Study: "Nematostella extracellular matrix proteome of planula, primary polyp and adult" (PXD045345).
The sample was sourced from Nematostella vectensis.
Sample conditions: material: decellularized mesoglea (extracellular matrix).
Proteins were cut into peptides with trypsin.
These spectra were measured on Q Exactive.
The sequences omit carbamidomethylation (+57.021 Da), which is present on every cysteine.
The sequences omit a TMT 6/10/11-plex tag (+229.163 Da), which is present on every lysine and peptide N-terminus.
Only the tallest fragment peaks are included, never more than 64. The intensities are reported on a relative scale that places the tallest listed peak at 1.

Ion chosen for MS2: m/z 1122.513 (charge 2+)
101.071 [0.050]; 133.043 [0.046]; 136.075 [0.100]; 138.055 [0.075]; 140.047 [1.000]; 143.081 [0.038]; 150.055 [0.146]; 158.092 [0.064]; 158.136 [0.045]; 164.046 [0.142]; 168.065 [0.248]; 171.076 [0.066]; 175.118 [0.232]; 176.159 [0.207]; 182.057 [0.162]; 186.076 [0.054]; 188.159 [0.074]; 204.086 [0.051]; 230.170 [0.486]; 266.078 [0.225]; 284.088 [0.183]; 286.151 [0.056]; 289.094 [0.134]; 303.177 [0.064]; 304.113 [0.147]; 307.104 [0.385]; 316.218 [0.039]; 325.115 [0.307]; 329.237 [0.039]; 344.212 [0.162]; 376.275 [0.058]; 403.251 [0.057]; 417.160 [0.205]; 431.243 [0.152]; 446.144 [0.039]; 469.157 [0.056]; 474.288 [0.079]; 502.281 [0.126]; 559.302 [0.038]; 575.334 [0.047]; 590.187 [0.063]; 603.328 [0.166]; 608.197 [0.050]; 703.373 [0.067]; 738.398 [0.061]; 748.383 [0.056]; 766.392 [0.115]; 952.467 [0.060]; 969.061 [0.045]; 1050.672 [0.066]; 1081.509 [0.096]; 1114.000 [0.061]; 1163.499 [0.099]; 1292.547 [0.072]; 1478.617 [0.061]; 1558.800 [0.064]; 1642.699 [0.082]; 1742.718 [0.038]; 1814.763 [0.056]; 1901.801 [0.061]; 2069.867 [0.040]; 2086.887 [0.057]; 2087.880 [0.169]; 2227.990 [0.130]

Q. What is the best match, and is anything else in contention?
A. NSATYWEGNCEAESLQR, probability 99%

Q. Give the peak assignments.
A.
- 101.071: Q immonium
- 133.043: C(cam) immonium
- 136.075: Y immonium
- 158.092: y1-NH3
- 175.118: y1
- 230.170: whole tag
- 286.151: y2-NH3
- 303.177: y2
- 316.218: a1
- 344.212: b1
- 403.251: a2
- 417.160: int EAES
- 431.243: b2
- 474.288: a3
- 502.281: b3
- 575.334: a4
- 603.328: b4
- 703.373: y6
- 738.398: a5
- 748.383: b5-H2O
- 766.392: b5
- 952.467: b6
- 1081.509: b7
- 1114.000: prec-NH3++
- 1163.499: y10
- 1292.547: y11
- 1478.617: y12
- 1742.718: y14

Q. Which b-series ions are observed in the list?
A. b1, b2, b3, b4, b5, b6 and b7.

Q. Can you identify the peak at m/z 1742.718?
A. The signal at m/z 1742.718 is annotated y14: the last 14 residues (TYWEGNCEAESLQR), charge 1+.

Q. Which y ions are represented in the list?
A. y1, y2, y6, y10, y11, y12 and y14.